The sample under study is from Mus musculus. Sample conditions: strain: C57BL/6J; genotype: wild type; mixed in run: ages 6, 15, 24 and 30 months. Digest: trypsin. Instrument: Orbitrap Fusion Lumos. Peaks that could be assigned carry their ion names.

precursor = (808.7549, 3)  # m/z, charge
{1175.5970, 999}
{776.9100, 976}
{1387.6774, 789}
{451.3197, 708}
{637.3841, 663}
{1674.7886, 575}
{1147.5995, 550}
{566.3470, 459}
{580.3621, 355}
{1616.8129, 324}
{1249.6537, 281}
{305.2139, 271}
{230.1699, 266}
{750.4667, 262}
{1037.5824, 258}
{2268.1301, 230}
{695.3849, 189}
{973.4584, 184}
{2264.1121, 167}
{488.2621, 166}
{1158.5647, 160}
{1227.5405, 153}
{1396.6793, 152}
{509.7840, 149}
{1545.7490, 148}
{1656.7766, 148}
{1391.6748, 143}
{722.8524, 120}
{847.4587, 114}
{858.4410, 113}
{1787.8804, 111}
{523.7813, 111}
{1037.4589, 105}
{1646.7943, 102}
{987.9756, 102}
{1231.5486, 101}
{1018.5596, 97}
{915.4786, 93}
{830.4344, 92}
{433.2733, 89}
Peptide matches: no confident match
Observed mass: 2423.243 Da